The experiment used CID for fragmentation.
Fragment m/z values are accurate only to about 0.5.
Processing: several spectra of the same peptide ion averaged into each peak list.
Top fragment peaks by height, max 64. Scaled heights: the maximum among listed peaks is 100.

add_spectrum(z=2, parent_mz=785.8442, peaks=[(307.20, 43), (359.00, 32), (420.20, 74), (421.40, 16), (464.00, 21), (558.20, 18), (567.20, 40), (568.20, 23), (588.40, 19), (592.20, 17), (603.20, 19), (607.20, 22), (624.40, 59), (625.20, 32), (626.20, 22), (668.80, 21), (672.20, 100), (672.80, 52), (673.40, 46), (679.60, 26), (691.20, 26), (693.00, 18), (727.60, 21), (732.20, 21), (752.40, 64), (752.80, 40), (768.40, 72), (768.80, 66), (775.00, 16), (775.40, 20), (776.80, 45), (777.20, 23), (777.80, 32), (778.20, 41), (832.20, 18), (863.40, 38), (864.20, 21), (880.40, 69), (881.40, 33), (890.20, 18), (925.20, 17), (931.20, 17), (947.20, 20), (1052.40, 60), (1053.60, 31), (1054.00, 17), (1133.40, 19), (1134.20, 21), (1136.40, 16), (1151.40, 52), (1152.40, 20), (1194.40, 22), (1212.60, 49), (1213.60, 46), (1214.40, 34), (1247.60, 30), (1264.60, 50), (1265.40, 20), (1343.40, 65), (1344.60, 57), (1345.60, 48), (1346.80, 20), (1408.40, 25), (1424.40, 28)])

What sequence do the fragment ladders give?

The 2+ precursor at m/z 785.8442 corresponds to a neutral mass of 1569.674 Da.

y ladder, starting at 19.018 for water plus a proton, read from the C-terminus:
y? 307.20: +288.18 = a gap, left open
y? 420.20: +113.00 = L/I
y? 567.20: +147.00 = F
y? 624.40: +57.20 = G
y? 752.40: +128.00 = K/Q
y? 880.40: +128.00 = K/Q
y? 1052.40: +172.00 = a mass that would fit A + T, or D + G
y? 1212.60: +160.20 = a mass that would fit C + G
y? 1343.40: +130.80 = M
Step from the final y ion to the whole peptide (MH+): 227.28 = a mass that would fit A + R, or K/Q + V, or L/I + N

In the b series, reading runs from the N-terminus and begins at a proton (1.007):
b? 359.00: +357.99 = a gap, left open
b? 691.20: +332.20 = a gap, left open
b? 947.20: +256.00 = tentatively K/Q + K/Q
b? 1151.40: +204.20 = a mass that would fit C + T, or F + G, or G + M(+15.99)
b? 1264.60: +113.20 = L/I
b? 1424.40: +159.80 = a mass that would fit C + G
Going from the last b ion to the whole peptide (MH+ minus water): 128.27 = K/Q

Putting the steps together: <gap 227.28>M<gap 160.20><gap 172.00>(K/Q)(K/Q)GFL<gap 159.80>(K/Q). This is not a full sequence. L = Leu or Ile.

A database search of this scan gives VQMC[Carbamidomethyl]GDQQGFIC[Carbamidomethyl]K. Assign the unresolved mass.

- VQ: calculated 227.127, observed 227.28
- C[Carbamidomethyl]: calculated 160.031, observed 160.20
- GD: calculated 172.048, observed 172.00
- C[Carbamidomethyl]: calculated 160.031, observed 159.80
Calculated mass 1569.674 Da; observed 1569.674 Da.

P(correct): 99%
Labelled peaks:
  672.20 y11²⁺
  420.20 y3
  880.40 y7
  1343.40 y11
  752.40 y6
  1052.40 y9
  624.40 y5
  1344.60 y11 isotope
  1151.40 b10
  1264.60 b11
  1212.60 y10
  1213.60 y10 isotope
  776.80 precursor-H2O²⁺
  307.20 y2
  567.20 y4
  881.40 y7 isotope
  359.00 b3
  1053.60 y9 isotope
  1247.60 b11-NH3
  1424.40 b12
  691.20 b6
  607.20 y5-NH3 or y10²⁺
  1152.40 b10 isotope
  947.20 b8
  1265.40 b11 isotope
  1133.40 b10-H2O
  558.20 b5-H2O
  421.40 y3 isotope